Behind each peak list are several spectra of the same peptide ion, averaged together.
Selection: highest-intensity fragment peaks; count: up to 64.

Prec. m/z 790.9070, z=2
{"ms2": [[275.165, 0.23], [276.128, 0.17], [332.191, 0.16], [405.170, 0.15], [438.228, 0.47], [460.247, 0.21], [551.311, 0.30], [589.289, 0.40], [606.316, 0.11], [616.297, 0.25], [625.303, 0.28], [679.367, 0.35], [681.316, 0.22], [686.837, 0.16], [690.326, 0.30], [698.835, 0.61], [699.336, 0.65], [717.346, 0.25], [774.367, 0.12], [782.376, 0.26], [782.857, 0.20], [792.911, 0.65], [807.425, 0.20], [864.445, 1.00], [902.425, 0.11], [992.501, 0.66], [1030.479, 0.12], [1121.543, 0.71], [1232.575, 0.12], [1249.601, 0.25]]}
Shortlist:
- ALFQEQGQQLYGAK (0.99)
Chemical formula: C71H109N19O22 | Calculated mass: 1579.7995 Da | Intensity explained: 86%
What each peak is: 275.165 is y3; 276.128 is FQ internal; 332.191 is b3; 405.170 is FQE internal; 438.228 is y4; 460.247 is b4; 551.311 is y5; 589.289 is b5; 616.297 is y11-H2O++; 625.303 is y11++; 679.367 is y6; 690.326 is y12-NH3++; 698.835 is y12++; 699.336 is b6-H2O; 717.346 is b6; 774.367 is b7; 782.376 is parent-NH3++; 807.425 is y7; 864.445 is y8; 902.425 is b8; 992.501 is y9; 1030.479 is b9; 1121.543 is y10; 1232.575 is y11-NH3; 1249.601 is y11

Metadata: Taxonomy: Zea mays. Fragment ions were generated by CID.